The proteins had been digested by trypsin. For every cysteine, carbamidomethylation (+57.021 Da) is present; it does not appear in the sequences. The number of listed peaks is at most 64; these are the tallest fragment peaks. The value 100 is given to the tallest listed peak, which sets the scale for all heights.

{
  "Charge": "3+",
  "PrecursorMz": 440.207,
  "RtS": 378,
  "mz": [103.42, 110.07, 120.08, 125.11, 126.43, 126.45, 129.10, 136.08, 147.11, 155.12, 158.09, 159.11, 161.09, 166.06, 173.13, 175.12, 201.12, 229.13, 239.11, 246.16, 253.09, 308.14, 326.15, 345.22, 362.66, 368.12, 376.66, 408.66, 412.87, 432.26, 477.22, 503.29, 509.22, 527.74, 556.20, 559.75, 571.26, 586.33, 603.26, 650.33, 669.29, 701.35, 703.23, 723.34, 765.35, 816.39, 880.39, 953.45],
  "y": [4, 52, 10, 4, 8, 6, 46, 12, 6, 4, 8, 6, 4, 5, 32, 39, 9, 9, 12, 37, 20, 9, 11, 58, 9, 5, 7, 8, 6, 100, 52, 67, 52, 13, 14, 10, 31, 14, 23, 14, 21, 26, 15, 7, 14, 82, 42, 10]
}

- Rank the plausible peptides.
  - LSTHDDM[+15.9949]ASVAR [99%]

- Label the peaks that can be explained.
  110.07 -> imm. H; 158.09 -> y1-NH3; 173.13 -> a2; 175.12 -> y1; 201.12 -> b2; 229.13 -> y2-NH3; 239.11 -> int TH; 246.16 -> y2; 253.09 -> int HD; 326.15 -> b6-H2O++; 345.22 -> y3; 408.66 -> b7++; 432.26 -> y4; 477.22 -> y9-CH4SO++; 503.29 -> y5; 509.22 -> y9++; 527.74 -> y10-CH4SO++; 559.75 -> y10++; 571.26 -> y11-CH4SO++; 586.33 -> y6-CH4SO; 603.26 -> y11++; 650.33 -> y6; 669.29 -> b6; 701.35 -> y7-CH4SO; 765.35 -> y7; 816.39 -> y8-CH4SO; 880.39 -> y8; 953.45 -> y9-CH4SO